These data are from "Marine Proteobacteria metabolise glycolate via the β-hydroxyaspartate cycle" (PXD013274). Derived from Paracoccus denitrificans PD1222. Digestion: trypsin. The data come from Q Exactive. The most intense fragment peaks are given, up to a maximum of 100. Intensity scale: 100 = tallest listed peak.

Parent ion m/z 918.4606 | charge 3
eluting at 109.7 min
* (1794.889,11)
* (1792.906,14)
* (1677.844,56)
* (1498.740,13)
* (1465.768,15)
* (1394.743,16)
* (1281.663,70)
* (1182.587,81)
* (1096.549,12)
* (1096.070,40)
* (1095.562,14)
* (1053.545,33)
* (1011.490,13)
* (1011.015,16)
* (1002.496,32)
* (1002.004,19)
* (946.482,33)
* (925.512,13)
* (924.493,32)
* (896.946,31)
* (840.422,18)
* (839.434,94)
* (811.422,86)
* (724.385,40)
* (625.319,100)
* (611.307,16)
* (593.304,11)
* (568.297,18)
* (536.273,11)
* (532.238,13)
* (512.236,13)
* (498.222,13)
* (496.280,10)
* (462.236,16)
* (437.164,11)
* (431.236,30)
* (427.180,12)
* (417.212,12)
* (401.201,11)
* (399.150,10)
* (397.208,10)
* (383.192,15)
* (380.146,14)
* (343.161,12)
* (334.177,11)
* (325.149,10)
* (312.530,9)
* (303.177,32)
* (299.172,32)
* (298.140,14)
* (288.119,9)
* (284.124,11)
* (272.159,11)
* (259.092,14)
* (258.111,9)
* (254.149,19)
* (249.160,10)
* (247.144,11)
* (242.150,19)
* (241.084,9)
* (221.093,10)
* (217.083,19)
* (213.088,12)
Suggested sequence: LASEYGLQVDPDALVEELSVGHQQR (near certain, 99%)
Mods: none; Chemical formula: C119H189N33O42; Error: -2.5 ppm; Intensity explained: 78%; Source protein: Nucleoside ABC transporter ATP-binding protein (Pden_0527, A1AZE5); Protein's organism: Paracoccus denitrificans
Peak annotations: 213.09 [internal DP] | 217.08 [internal SE] | 221.09 [internal YG] | 241.08 [internal EE-18] | 242.15 [internal LQ] | 254.15 [b3-18] | 259.09 [internal EE] | 272.16 [b3] | 284.12 [internal PDA] | 288.12 [internal ASE] | 299.17 [internal GLQ] | 303.18 [y2] | 334.18 [internal YGL] | 343.16 [internal QVD] | 380.15 [internal SEY] | 383.19 [b4-18] | 397.21 [y7-18^2+] | 399.15 [internal DPDA] | 401.20 [b4] | 427.18 [internal VDPD] | 431.24 [y3] | 437.16 [internal SEYG] | 462.24 [internal YGLQ] | 496.28 [internal PDALV] | 568.30 [y4] | 625.32 [y5] | 724.39 [y6] | 811.42 [y7] | 839.43 [y15^2+] | 896.95 [y16^2+] | 924.49 [y8] | 946.48 [y17^2+] | 1002.00 [y18-17^2+] | 1053.55 [y9] | 1095.56 [y20^2+] | 1182.59 [y10] | 1281.66 [y11] | 1394.74 [y12] | 1465.77 [y13] | 1677.84 [y15] | 1792.91 [y16]